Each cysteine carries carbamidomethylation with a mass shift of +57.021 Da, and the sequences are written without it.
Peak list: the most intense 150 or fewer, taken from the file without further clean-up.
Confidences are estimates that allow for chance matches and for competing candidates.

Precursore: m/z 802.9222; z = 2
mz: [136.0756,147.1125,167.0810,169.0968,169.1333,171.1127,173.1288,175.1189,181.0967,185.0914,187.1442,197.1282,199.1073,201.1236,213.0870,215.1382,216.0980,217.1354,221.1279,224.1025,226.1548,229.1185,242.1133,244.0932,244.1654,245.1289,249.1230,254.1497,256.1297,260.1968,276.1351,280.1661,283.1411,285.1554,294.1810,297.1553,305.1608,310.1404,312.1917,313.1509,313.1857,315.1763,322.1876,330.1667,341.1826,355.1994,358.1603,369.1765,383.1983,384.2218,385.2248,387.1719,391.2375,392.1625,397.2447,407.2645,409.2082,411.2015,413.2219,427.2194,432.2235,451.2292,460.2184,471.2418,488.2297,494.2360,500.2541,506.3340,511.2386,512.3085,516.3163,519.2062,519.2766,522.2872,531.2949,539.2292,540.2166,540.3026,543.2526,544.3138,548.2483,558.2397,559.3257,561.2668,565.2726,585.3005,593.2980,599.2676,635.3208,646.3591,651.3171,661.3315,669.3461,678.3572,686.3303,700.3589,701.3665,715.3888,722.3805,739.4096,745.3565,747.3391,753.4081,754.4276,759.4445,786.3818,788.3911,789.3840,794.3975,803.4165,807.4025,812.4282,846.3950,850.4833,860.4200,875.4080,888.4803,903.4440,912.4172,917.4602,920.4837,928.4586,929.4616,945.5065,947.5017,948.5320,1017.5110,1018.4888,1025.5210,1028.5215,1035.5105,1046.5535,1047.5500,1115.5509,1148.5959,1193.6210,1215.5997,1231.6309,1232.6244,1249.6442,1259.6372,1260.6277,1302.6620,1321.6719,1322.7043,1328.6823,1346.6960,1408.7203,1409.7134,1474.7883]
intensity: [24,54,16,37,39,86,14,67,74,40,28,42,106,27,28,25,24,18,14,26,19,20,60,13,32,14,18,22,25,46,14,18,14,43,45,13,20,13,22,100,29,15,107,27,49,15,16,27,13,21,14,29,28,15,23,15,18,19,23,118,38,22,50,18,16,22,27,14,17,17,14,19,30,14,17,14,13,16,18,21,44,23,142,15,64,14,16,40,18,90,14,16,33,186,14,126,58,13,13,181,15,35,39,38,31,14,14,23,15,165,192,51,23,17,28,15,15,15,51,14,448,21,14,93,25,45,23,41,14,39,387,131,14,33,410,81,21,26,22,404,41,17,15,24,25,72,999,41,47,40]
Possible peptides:
1. VPSGAFTGEISPAMIK 0.90
PTMs: none
Intensity explained: 13%
Cleavages seen: 13 of 15
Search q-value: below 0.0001
Protein match: Triosephosphate isomerase (g.35302, A0A1B6FCS1)
Location: 68-83
Observed mass: 1603.830 Da
Residues whose order the peaks leave open: V1-P2, P12-A13
What each peak is: 559.3257 [y5], 1046.5535 [y10], 945.5065 [y9], 646.3591 [y6], 1193.6210 [y11], 147.1125 [y1], 341.1826 [b4], 1409.7134 [y14 M+1], 260.1968 [y2], 197.1282 [b2], 1408.7203 [y14], 169.1333 [a2], 759.4445 [y7], 313.1857 [a4], 391.2375 [y3], 1321.6719 [y13], 846.3950 [b9], 888.4803 [y8], 1047.5500 [y10 M+1]

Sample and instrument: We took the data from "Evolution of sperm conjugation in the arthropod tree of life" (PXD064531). Experimental condition: organism: Cuerna striata; material: spermatostyles (pooled from several males); extract: SDS-PAGE gel slice, in-gel tryptic digest; fraction: gel slice 4. Enzymatic digestion was performed using trypsin. The instrument used was Orbitrap Fusion Lumos.